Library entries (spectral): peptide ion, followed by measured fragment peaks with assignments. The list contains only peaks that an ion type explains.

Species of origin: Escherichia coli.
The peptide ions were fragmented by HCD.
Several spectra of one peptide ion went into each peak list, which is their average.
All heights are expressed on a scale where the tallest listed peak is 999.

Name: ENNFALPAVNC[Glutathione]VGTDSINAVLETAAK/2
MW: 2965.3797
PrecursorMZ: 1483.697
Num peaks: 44
218.150 78 y2
244.094 79 b2
244.129 105 int(TAA)
262.119 82 int(NF)
289.188 92 y3
333.156 108 int(NFA)
340.125 176 b3-H2O
358.136 124 b3
376.161 91 int(NNF)
382.208 85 int(PAVN)
390.236 215 y4
447.199 90 int(NNFA)
487.194 355 b4-H2O
488.183 91 b4-NH3
505.204 143 b4
519.278 181 y5
558.231 274 b5-H2O
559.217 250 b5-NH3
576.242 296 b5
632.363 343 y6
661.335 94 a6
671.317 91 b6-H2O
672.301 230 b6-NH3
689.327 275 b6
731.430 128 y7
802.466 96 y8
889.354 144 int(PAVNC[Glutathione]V)
916.511 232 y9
956.484 71 b9
1116.623 357 y11
1117.608 114 y11 13C
1130.534 151 y20-H2O++
1139.544 511 y20++
1196.084 133 y21++
1231.653 143 y12
1332.703 121 y13
1389.727 725 y14
1488.794 252 y15
1896.879 131 y16
2010.916 325 y17
2109.981 140 y18
2260.061 137 y20-H2O
2278.064 999 y20
2391.145 79 y21
Match probability: 99%

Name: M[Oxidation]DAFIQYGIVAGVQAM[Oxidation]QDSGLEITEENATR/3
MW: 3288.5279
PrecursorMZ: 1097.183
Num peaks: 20
276.168 242 y2
347.205 150 y3
461.250 418 y4
590.295 358 y5
719.339 322 y6
820.386 999 y7
933.469 664 y8
1062.516 867 y9
1068.522 228 y20++
1175.598 226 y10
1176.600 266 y10 13C
1232.622 417 y11
1233.626 509 y11 13C
1319.663 598 y12
1434.686 614 y13
1435.686 719 y13 13C
1545.723 188 y14-NH3
1546.710 252 y14-NH3 13C
1562.757 317 y14
1563.751 521 b15-NH3
Match probability: 99%

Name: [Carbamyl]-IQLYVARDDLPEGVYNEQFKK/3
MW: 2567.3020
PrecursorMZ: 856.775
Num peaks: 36
199.109 173 int(PE-CO)
227.104 331 int(PE)
242.152 362 int(QL)
275.209 125 y2
284.126 259 int(PEG)
285.158 964 b2
326.173 125 int(DLP)
383.194 104 int(PEGV)
398.243 445 b3
422.279 111 y3
478.747 121 y7++
550.337 99 y4
556.793 142 y9++
561.305 144 b4
669.843 750 y11++
679.375 102 y5
793.429 272 y6
954.982 257 y16++
956.490 645 y7
1004.518 456 y17++
1055.549 134 y8
1077.536 147 y18-NH3++
1086.051 829 y18++
1100.543 145 b9-NH3
1112.580 547 y9
1117.571 999 b9
1142.598 739 y19++
1198.106 168 y20-NH3++
1206.627 256 y20++
1213.627 155 b10-NH3
1230.656 982 b10
1241.625 270 y10
1338.679 681 y11
1451.756 121 y12
1456.740 102 b12
1513.765 104 b13
Match probability: 99%